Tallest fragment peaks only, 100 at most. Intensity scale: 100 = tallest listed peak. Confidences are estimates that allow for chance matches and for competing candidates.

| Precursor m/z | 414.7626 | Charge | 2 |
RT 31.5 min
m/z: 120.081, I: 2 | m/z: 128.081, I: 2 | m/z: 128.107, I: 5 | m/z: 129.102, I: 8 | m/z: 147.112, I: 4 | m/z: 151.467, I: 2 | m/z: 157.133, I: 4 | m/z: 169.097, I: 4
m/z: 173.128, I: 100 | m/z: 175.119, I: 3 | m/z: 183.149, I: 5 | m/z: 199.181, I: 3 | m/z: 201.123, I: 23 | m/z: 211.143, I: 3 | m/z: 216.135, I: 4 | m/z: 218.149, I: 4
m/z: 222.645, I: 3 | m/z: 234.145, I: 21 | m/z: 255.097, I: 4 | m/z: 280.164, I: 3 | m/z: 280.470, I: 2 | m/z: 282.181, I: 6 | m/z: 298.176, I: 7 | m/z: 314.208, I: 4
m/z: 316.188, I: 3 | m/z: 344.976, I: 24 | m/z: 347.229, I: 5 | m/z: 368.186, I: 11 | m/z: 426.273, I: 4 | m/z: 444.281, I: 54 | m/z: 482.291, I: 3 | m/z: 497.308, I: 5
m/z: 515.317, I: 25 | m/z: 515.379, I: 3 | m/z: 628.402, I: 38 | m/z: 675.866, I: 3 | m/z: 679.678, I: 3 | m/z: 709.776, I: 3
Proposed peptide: SLLAPLSK, probability 0.99
Calculated mass: 827.5117 Da
Mass error: -1.2 ppm
Matched intensity: 80%
Backbone bonds with an ion: 6 of 7
Order not fixed by the main ion series: S1-L2
Fragment assignments: 129.102 = y1-H2O, 147.112 = y1, 169.097 = internal AP, 173.128 = a2, 183.149 = internal PL-CO, 201.123 = b2, 211.143 = internal PL, 216.135 = y2-H2O, 222.645 = y4++, 234.145 = y2, 280.164 = internal PLS-H2O, 282.181 = internal LAP, 298.176 = internal PLS, 314.208 = b3, 347.229 = y3, 426.273 = y4-H2O, 444.281 = y4, 497.308 = y5-H2O, 515.317 = y5, 628.402 = y6

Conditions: Proteolysis was carried out with trypsin. The spectra come from Q Exactive HF, and fragmentation was by HCD.